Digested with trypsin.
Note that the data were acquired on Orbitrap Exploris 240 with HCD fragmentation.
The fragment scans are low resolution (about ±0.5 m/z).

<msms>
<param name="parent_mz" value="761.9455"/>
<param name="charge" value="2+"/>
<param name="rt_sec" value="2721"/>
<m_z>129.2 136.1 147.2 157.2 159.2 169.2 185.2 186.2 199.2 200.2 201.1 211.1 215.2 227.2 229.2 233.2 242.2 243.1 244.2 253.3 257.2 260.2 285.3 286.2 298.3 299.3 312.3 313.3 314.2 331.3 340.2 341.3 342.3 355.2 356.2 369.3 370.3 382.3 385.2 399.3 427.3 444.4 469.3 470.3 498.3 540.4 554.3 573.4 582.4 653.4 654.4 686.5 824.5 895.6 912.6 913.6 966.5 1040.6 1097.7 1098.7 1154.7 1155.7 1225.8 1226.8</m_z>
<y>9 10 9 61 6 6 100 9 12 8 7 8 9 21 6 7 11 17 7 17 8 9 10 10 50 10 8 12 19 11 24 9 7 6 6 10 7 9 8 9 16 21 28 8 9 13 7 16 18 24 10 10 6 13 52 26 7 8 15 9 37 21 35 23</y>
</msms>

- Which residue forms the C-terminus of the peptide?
  It is lysine (K).

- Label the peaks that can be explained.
  y1 = 147.2, y2 = 260.2, y3 = 331.3, y4 = 444.4, y5 = 573.4, y6 = 686.5, y8 = 912.6, y10 = 1040.6, y11 = 1097.7, y12 = 1154.7, y13 = 1225.8, b2 = 185.2, b3 = 298.3, b4 = 369.3, b7 = 540.4, y1-H2O = 129.2, y2-H2O = 242.2, y3-H2O = 313.3, y3-NH3 = 314.2, y4-NH3 = 427.3, y8-NH3 = 895.6, y9-NH3 = 966.5, a2 = 157.2, y8+i = 913.6, y11+i = 1098.7, y12+i = 1155.7, y13+i = 1226.8

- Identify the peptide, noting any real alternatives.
  1) ALIAGGGAPEIELALK 0.99

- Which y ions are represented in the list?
  y1, y2, y3, y4, y5, y6, y8, y10, y11, y12 and y13.

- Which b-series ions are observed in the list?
  b2, b3, b4 and b7.

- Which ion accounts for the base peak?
  The signal at m/z 185.2 is annotated b2: the first 2 residues (AL), charge 1+.